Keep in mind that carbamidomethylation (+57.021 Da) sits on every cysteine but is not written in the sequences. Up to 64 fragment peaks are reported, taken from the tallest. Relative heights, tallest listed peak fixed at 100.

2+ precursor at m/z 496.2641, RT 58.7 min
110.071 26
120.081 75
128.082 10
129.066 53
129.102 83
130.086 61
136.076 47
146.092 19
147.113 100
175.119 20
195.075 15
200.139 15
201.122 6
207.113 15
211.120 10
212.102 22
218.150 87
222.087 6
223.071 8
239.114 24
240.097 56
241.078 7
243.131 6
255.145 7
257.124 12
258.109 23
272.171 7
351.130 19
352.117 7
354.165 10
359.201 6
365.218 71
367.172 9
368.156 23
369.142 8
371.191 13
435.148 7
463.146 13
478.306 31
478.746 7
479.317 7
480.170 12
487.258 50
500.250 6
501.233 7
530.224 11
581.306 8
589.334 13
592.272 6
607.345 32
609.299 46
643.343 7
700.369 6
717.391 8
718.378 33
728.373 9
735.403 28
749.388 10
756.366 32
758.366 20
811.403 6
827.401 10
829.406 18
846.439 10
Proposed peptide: QQQELFAK, very strong, 99%
Modifications: none; Chemical formula: C44H70N12O14; Monoisotopic mass: 990.5134 Da; Taxon: Mus musculus; Residues whose order the peaks leave open: none
Ion assignments: 120.081 (imm F), 129.102 (y1-H2O+), 130.086 (y1-NH3+), 147.113 (y1+), 200.139 (y2-H2O+), 201.122 (y2-NH3+), 218.150 (y2+), 239.114 (b2-H2O+), 240.097 (b2-NH3+), 257.124 (b2+), 258.109 (int QE), 359.201 (y6-H2O++), 365.218 (y3+), 367.172 (b3-H2O+), 368.156 (b3-NH3+), 371.191 (int QEL), 478.306 (y4+), 487.258 (precursor-H2O++), 589.334 (y5-H2O+), 607.345 (y5+), 609.299 (b5-H2O+), 717.391 (y6-H2O+), 718.378 (y6-NH3+), 735.403 (y6+), 756.366 (b6-H2O+), 827.401 (b7-H2O+), 846.439 (y7-NH3+)

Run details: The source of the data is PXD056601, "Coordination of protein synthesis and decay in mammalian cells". Sampled organism(s): Mus musculus. The peptides result from digestion with trypsin. Instrument: Orbitrap Exploris 480, HCD.